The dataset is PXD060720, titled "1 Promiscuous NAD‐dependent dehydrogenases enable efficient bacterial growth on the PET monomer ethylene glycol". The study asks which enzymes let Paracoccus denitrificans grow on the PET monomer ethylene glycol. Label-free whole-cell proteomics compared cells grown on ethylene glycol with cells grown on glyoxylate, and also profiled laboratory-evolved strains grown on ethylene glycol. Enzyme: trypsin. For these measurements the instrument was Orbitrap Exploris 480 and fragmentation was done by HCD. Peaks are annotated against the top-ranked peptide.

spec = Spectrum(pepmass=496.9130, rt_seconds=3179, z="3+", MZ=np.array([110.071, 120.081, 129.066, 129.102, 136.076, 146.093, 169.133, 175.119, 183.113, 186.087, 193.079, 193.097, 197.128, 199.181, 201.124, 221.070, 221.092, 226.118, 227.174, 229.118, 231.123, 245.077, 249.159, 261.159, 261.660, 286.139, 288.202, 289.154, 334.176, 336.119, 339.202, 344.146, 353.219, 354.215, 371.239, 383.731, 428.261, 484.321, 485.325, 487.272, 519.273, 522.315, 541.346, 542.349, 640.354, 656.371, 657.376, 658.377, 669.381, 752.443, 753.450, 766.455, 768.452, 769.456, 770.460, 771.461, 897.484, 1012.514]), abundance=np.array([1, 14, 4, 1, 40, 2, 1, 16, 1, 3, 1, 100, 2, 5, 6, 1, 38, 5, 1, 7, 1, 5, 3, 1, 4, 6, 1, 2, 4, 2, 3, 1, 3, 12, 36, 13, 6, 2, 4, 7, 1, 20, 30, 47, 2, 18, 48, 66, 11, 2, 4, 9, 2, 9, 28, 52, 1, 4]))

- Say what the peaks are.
  immonium H (110.071) | immonium F (120.081) | b2 (129.066) | immonium Y (136.076) | y1 (175.119) | y4^2 (261.660) | y2 (288.202) | y4 (522.315) | y5 (669.381) | y6 (768.452) | y7 (897.484) | y8 (1012.514)

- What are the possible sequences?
  1. AGQGYDEVFPHLR (confidence 99%)

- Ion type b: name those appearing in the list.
  b2.

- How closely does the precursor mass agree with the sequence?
  The calculated value is m/z 496.9125, and the resulting error is +1.0 ppm.

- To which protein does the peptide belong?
  N-acetyl-gamma-glutamyl-phosphate reductase (argC, A1B2K9), residues 39 to 51.

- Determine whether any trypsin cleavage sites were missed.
  No missed cleavages.